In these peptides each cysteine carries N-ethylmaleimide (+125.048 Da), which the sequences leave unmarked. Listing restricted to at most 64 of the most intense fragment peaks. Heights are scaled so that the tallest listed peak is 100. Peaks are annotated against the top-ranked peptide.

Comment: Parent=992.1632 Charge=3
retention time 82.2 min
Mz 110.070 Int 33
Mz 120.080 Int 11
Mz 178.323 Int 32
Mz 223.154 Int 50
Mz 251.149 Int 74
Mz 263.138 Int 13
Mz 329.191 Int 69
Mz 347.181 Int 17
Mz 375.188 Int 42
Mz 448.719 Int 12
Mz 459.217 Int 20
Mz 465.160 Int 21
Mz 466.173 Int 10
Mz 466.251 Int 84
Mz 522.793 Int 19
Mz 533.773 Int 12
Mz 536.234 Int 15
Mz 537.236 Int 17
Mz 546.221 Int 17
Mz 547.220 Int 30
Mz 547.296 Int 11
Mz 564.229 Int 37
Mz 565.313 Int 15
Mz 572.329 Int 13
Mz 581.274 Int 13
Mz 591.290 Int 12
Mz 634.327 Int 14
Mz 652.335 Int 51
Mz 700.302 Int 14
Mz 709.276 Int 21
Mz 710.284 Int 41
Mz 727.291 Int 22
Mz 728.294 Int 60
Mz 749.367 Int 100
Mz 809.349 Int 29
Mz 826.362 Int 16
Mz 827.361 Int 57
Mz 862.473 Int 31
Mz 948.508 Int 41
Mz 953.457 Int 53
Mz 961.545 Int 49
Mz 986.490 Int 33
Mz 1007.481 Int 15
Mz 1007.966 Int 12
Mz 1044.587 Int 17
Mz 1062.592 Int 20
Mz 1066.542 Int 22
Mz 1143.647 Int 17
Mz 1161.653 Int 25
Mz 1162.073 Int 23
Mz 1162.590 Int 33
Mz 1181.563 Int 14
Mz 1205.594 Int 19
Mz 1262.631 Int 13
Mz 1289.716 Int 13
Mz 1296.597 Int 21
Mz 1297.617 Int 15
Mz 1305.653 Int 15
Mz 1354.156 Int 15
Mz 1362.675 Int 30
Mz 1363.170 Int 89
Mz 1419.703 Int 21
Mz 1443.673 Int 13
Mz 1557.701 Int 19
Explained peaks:
- 329.19: y3
- 466.25: y4
- 581.27: y5
- 749.37: y7
- 375.19: y7²⁺
- 448.72: y8²⁺
- 953.46: y9
- 1066.54: y10
- 533.77: y10²⁺
- 1181.56: y11
- 591.29: y11²⁺
- 1296.60: y12
- 1443.67: y13
- 1557.70: y14
- 1007.48: y18²⁺
- 1205.59: y22²⁺
- 1305.65: y24²⁺
- 1362.68: y25²⁺
- 251.15: b2
- 565.31: b5
- 652.34: b6
- 862.47: b8
- 961.55: b9
- 1062.59: b10
- 1161.65: b11
- 1289.72: b12
- 1162.07: b21²⁺
- 1354.16: y25-NH3²⁺
- 347.18: b3-H2O
- 547.30: b5-H2O
- 634.33: b6-H2O
- 1044.59: b10-H2O
- 522.79: b10-H2O²⁺
- 1143.65: b11-H2O
- 572.33: b11-H2O²⁺
- 1363.17: b25-H2O²⁺
- 223.15: a2
- 986.49: precursor-NH3³⁺
- 110.07: imm. H
- 120.08: imm. F
Potential peptides:
1. HLNSLSPIVTVQQNFDDLGFPADHPGR: confident, 99%
Modifications: none; Molecular formula: C132H200N38O41; Calculated monoisotopic mass: 2973.4733 Da; Precursor error: -1.9 ppm; Explained intensity: 66%; Bond coverage: 21 of 26; Precursor neutral mass: 2973.468 Da; Order taken from the database: H1-L2, S4-L5, P7-I8, P25-R27

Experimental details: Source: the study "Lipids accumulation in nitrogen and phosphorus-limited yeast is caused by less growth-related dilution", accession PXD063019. Organisms in this study: Yarrowia lipolytica and Rhodotorula toruloides. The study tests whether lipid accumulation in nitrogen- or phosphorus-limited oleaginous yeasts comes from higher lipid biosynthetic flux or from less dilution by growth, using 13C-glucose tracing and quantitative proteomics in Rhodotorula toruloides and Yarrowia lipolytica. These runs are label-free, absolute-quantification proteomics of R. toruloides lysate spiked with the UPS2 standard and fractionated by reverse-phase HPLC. Experimental condition: strain: IFO0880; material: cells; method: label-free data-dependent acquisition, Orbitrap Fusion Lumos. The digesting enzyme was trypsin. Fragmented by HCD.